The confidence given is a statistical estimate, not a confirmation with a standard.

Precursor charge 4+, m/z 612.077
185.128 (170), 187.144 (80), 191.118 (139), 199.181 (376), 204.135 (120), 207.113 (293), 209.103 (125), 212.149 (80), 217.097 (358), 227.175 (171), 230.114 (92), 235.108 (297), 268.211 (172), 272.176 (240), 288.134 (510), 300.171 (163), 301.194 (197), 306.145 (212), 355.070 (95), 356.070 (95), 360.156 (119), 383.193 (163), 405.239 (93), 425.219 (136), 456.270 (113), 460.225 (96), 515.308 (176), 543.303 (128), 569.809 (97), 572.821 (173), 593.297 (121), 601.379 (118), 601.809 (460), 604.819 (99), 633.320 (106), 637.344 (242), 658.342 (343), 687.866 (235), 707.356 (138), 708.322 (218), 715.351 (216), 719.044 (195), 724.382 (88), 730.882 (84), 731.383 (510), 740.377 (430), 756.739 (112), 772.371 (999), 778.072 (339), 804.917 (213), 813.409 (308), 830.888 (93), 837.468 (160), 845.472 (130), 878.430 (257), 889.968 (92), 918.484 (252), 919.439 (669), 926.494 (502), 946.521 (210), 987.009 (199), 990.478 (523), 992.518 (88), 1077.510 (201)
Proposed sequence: ILVM[Oxidation]HGGLFSTEDVTLDHIR[Label:13C(6)15N(4)]R[Label:13C(6)15N(4)]
P(correct): 99%
Molecular formula: C94[13C]12H173N23[15N]8O32S
Intensity explained: 32%
Bonds covered: 15 of 20
Protein match: protein-serine/threonine phosphatase (PpD3, Q9VH81)
Location: 370-390
Taxon: Drosophila melanogaster
Precursor neutral mass: 2444.279 Da
Residues whose order the peaks leave open: V14-D17, H18-R20
Ions assigned:
ion	m/z
y1 +R[Label:13C(6)15N(4)]	185.128
y4 +HIR[Label:13C(6)15N(4)]	601.379
y4(2+)	301.194
y8(2+)	515.308
y9(2+) +D	572.821
y10(2+) +E	637.344
y11(2+) +T	687.866
y12(2+) +S	731.383
y13(2+) +F	804.917
y15(2+) +GL	889.968
y16(2+) +G	918.484
y17(2+) +H	987.009
y17(3+)	658.342
y18(3+) +M[Oxidation]	707.356
y19(3+) +V	740.377
y20(3+) +L	778.072
b2 +IL	227.175
b7	724.382
b8 +L	837.468
a2	199.181

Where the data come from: Sample: Drosophila melanogaster. Sample details: strain: S2R+; material: cells; silac mix: Hakai knockdown (heavy) vs lacZ control knockdown (light), forward. Digestion: trypsin. Instrument: Q Exactive Plus; fragmentation: HCD.